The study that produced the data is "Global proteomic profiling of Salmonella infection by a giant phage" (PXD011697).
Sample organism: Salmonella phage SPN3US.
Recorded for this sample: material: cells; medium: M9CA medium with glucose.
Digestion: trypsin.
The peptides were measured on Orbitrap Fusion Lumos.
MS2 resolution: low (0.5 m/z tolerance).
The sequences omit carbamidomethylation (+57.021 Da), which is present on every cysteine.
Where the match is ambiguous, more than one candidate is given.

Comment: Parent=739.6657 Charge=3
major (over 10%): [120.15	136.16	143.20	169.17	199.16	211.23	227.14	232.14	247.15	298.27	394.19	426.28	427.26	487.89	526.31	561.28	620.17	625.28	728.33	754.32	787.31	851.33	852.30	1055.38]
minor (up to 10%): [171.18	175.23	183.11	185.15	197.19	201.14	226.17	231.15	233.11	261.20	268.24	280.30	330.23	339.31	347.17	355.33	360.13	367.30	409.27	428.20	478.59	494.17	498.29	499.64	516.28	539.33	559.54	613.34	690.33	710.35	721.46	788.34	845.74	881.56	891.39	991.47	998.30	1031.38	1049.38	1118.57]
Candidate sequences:
  GLPVTEVSDYTGFPEMM(+15.99)DGR (confidence 0.80)
  GLPVTEVSDYTGFPEM(+15.99)MDGR (confidence 0.15)
Positional isomers that this scan does not fully resolve.
Observed mass: 2215.975 Da
Identified fragments (top candidate): 120.15 -> imm. F | 136.16 -> imm. Y | 143.20 -> a2+ | 171.18 -> b2+ | 175.23 -> y1+ | 232.14 -> y2+ | 268.24 -> b3+ | 330.23 -> y3-NH3+ | 347.17 -> y3+ | 367.30 -> b4+ | 426.28 -> y7++ | 494.17 -> y4+ | 625.28 -> y5+ | 754.32 -> y6+ | 851.33 -> y7+ | 852.30 -> y7+ isotope | 998.30 -> y8+ | 1055.38 -> y9+